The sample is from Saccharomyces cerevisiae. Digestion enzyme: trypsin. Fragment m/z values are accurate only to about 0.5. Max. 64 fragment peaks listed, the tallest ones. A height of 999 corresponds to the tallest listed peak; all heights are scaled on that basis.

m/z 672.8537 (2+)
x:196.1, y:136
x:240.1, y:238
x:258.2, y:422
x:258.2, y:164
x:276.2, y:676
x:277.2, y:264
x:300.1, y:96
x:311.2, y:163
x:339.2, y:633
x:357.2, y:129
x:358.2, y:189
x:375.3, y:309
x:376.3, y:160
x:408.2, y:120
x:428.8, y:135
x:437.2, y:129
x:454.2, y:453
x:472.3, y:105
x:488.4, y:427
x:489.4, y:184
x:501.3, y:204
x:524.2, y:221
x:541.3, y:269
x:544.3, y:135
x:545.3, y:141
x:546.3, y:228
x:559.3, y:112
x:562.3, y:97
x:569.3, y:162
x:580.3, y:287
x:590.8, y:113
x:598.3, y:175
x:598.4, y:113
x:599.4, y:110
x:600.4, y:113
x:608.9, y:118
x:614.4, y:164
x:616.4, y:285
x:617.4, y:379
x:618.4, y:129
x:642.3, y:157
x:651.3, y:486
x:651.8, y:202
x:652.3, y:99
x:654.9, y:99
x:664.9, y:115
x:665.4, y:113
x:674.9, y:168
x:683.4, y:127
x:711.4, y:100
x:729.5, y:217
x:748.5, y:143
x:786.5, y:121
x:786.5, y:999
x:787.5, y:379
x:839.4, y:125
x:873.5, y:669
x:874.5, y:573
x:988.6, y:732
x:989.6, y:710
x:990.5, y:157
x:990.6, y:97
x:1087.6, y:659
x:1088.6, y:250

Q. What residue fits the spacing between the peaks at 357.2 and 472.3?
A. For a gap of 115.1, the match is aspartate (D), with residue mass 115.0.

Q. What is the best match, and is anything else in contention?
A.
- EQVDSGIQLVEK, 99%

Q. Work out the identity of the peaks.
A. {"240.1": "b2-H2O+", "258.2": "b2+", "276.2": "y2+", "339.2": "b3-H2O+", "357.2": "b3+", "375.3": "y3+", "454.2": "b4-H2O+", "472.3": "b4+", "488.4": "y4+", "489.4": "y4+ 13C", "541.3": "b5-H2O+", "544.3": "y10++", "559.3": "b5+", "598.3": "b6-H2O+", "598.4": "y5-H2O+", "616.4": "y5+", "711.4": "b7-H2O+", "729.5": "y6+", "786.5": "y7+", "787.5": "y7+ 13C", "839.4": "b8-H2O+", "873.5": "y8+", "988.6": "y9+", "1087.6": "y10+", "1088.6": "y10+ 13C"}

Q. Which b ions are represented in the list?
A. b2, b3, b4 and b5.

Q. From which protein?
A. Chromatin structure-remodeling complex protein RSC8 (RSC8, P43609), residues 500 to 511.

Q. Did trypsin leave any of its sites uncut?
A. There are none.

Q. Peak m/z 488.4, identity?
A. At m/z 488.4: y4+, corresponding to the last 4 residues (LVEK), charge 1+.